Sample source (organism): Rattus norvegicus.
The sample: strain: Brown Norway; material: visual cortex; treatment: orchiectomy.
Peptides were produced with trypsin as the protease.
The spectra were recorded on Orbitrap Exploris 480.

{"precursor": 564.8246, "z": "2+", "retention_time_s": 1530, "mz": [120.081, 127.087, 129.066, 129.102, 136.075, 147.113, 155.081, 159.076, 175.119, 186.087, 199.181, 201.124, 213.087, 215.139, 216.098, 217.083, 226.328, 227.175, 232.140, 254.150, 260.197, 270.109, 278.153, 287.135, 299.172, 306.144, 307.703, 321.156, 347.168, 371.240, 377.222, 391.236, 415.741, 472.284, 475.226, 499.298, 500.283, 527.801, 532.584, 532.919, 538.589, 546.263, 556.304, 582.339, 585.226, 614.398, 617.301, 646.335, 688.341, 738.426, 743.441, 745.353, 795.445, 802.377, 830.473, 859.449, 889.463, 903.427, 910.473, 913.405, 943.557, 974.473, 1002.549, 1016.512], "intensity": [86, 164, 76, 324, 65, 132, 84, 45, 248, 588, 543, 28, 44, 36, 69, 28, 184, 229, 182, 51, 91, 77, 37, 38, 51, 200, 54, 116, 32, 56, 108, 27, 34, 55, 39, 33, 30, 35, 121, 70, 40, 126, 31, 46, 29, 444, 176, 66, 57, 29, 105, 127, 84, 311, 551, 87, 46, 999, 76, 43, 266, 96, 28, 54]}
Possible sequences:
- GQISEPLKTR - almost certain
Share of listed intensity explained: 29%; Bonds covered: 5 of 9; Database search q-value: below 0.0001; Species: Rattus norvegicus; Order not fixed by the main ion series: G1-Q2, P6-T9
Marked peaks: 175.119 [y1], 186.087 [b2], 299.172 [b3], 307.703 [y5++], 415.741 [y7++], 472.284 [y8++], 527.801 [y9-NH3++], 556.304 [parent-NH3++], 614.398 [y5], 743.441 [y6], 830.473 [y7], 943.557 [y8]
Another precursor seems to contribute: IITGGAAAQDGR [z=2] - 227.175 [b2], 232.140 [y2], 347.168 [y3], 475.226 [y4], 546.263 [y5], 617.301 [y6], 688.341 [y7], 802.377 [y9], 903.427 [y10], 1016.512 [y11]